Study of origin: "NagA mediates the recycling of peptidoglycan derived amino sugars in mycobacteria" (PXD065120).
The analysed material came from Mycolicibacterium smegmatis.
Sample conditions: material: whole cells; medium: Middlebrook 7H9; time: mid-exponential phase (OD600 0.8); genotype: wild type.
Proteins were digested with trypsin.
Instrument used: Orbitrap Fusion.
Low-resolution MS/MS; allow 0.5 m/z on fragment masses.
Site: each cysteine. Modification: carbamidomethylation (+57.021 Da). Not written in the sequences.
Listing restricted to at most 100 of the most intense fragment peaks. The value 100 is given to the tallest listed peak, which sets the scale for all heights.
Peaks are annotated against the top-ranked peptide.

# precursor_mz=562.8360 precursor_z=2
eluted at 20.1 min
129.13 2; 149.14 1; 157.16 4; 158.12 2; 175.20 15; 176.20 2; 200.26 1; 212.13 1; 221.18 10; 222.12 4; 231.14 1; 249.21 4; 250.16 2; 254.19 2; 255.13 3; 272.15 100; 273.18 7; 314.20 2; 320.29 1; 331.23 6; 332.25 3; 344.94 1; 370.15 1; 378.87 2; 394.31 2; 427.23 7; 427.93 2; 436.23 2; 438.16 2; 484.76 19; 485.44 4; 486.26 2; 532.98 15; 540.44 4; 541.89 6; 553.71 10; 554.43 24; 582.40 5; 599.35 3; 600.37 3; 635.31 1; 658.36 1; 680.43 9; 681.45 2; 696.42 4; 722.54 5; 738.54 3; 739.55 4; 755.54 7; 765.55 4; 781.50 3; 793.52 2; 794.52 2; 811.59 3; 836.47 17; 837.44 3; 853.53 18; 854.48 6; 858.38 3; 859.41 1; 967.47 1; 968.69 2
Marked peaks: y1+ +R 175.20; y2+ +P 272.15; y9+ 968.69; y9++ 484.76; b7+ 738.54; b8+ +D 853.53; y1-H2O+ 157.16; y2-H2O+ 254.19; y2-NH3+ 255.13; y7-NH3+ 781.50; b8-NH3+ 836.47; precursor-H2O++ 553.71; b8-NH3+ isotope 837.44; b8+ isotope 854.48
Ranked matches:
* RVAVVGRDPR - 99%
Mods: none
Error: +0.0 ppm
Backbone bonds with an ion: 4 of 9
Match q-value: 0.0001
Source protein: Phosphoglucosamine mutase (glmM, A0QSQ1)
Residues: 51-60
Protein's organism: Mycolicibacterium smegmatis
Neutral mass: 1123.657 Da
Order not shown by the fragments: V2-R7